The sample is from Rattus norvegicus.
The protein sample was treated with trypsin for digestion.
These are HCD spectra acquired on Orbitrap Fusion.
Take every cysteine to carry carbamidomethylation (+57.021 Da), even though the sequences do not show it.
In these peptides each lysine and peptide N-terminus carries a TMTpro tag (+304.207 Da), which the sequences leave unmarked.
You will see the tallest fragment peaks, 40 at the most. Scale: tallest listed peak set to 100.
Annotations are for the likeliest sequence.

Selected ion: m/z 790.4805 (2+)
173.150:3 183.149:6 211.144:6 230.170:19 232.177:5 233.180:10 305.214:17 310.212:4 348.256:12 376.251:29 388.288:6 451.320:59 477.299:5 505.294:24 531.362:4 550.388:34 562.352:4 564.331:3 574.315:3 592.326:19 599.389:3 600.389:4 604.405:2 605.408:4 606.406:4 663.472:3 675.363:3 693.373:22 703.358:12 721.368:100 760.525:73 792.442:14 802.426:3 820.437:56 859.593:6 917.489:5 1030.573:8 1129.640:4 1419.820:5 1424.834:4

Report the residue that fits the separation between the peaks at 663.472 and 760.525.
Here the gap is 97.053, a match for proline (P) with its residue mass of 97.053.

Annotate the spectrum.
451.32: y1 +K | 550.39: y2 +V | 663.47: y3 +I | 760.53: y4 +P | 859.59: y5 +V | 376.25: b1 +A | 505.29: b2 +E | 592.33: b3 +S | 721.37: b4 +E | 820.44: b5 +V | 917.49: b6 +P | 1030.57: b7 +I | 1129.64: b8 +V | 574.32: b3-H2O | 703.36: b4-H2O | 802.43: b5-H2O | 348.26: a1 | 477.30: a2 | 564.33: a3 | 693.37: a4 | 792.44: a5 | 183.15: internal PI-CO | 211.14: internal PI | 310.21: internal VPI | 305.21: intact tag

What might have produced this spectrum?
AESEVPIVK, near certain